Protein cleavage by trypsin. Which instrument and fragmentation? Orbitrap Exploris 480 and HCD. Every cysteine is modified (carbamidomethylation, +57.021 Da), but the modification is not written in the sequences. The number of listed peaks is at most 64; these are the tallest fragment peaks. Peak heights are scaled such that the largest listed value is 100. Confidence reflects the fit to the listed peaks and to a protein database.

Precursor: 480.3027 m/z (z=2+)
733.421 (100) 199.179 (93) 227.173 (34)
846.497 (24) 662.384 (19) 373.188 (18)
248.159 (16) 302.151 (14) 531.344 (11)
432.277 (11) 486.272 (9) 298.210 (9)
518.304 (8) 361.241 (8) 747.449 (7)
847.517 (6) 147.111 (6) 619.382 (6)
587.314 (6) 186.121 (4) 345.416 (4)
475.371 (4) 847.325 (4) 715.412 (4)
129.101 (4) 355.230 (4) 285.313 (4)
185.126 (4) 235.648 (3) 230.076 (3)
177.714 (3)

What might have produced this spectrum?
ILAMVALTK (prob. 99%)

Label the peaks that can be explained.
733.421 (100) [y7] 199.179 (93) [a2] 227.173 (34) [b2]
846.497 (24) [y8] 662.384 (19) [y6] 373.188 (18) [internal AMVA]
248.159 (16) [y2] 302.151 (14) [internal AMV] 531.344 (11) [y5]
432.277 (11) [y4] 486.272 (9) [unassigned] 298.210 (9) [b3]
518.304 (8) [unassigned] 361.241 (8) [y3] 747.449 (7) [unassigned]
847.517 (6) [unassigned] 147.111 (6) [y1] 619.382 (6) [unassigned]
587.314 (6) [unassigned] 186.121 (4) [unassigned] 345.416 (4) [unassigned]
475.371 (4) [unassigned] 847.325 (4) [unassigned] 715.412 (4) [y7-H2O]
129.101 (4) [y1-H2O] 355.230 (4) [unassigned] 285.313 (4) [unassigned]
185.126 (4) [internal LA] 235.648 (3) [unassigned] 230.076 (3) [unassigned]
177.714 (3) [unassigned]